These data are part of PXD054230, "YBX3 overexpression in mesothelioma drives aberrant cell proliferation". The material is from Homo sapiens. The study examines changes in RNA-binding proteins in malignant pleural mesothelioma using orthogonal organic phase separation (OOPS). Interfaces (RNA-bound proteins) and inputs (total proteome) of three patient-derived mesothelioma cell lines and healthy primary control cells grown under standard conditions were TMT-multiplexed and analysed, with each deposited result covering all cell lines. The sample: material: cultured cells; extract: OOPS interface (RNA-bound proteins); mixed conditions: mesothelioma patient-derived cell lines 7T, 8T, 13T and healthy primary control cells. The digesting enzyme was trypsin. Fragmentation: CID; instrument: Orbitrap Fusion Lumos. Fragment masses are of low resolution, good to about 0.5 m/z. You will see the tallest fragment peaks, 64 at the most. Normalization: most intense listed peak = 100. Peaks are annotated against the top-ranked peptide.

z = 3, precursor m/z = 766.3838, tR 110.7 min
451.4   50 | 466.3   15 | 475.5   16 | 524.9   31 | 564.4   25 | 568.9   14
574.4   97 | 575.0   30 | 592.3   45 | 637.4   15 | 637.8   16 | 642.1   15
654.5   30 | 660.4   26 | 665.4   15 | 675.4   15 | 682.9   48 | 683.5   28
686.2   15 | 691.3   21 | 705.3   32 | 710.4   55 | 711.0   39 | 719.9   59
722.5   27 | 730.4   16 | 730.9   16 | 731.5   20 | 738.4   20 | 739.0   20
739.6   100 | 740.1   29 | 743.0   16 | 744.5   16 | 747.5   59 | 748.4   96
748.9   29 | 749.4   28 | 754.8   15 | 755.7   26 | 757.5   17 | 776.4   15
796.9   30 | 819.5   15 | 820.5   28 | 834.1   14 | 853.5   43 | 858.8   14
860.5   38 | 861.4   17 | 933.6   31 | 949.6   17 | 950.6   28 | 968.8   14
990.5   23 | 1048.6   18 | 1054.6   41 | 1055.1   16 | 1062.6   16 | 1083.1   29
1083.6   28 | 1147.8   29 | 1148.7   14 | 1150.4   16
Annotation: y5+ 592.3, y6+ +L 705.3, y7+ +D 820.5, y8+ +L 933.6, y9+ +G 990.5, y10+ +C[+57.0215] 1150.4, b6+ 949.6, b7+ +V 1048.6, b8+ +V 1147.8, b9++ +C[+57.0215] 654.5, b10++ +G 682.9, b11++ +L 739.6, b12++ +D 796.9, b13++ +L 853.5, b16++ +C[+57.0215]NQ 1054.6, b17++ +G 1083.1, b8+ M+1 1148.7
Proposed peptide: [+304.2071]-ITSLTEVVC[+57.0215]GLDLC[+57.0215]NQGN - probable
Mods: a TMTpro tag on the N-terminus, carbamidomethylation on C9 and carbamidomethylation on C14; Theoretical neutral mass: 2296.1364 Da; Precursor error: -3.0 ppm; Explained intensity: 31%; Cleavages seen: 10 of 17; Protein: Urokinase plasminogen activator surface receptor (PLAUR, Q03405); Peptide ends: one end was not made by the enzyme; Residues whose order the peaks leave open: I1-E6, C14-Q16